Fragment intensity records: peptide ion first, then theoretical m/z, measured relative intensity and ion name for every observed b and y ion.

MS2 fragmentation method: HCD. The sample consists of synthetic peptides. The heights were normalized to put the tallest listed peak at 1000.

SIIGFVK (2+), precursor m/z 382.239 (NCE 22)
[147.113,20] [y1], [201.123,260] [b2], [246.181,30] [y2], [282.181,40] [y5++], [338.723,10] [y6++],
[393.250,20] [y3], [450.271,200] [y4], [563.355,1000] [y5]

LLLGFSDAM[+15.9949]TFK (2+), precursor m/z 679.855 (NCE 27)
[147.113,20] [y1], [227.175,1000] [b2], [294.181,30] [y2], [340.259,90] [b3], [395.229,40] [y3],
[397.281,50] [b4], [481.718,110] [y8++], [510.229,10] [y9++], [542.264,30] [y4], [544.349,20] [b5],
[566.771,270] [y10++], [613.301,90] [y5], [623.313,40] [y11++], [728.328,100] [y6], [815.360,370] [y7],
[962.429,190] [y8], [1019.450,640] [y9], [1132.534,440] [y10], [1245.618,20] [y11]

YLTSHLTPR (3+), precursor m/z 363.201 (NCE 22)
[272.172,50] [y2], [277.155,70] [b2], [301.650,10] [b5++], [312.185,310] [y5++], [355.701,160] [y6++],
[373.219,100] [y3], [406.225,1000] [y7++], [462.767,630] [y8++], [486.303,130] [y4], [623.362,40] [y5],
[710.394,30] [y6]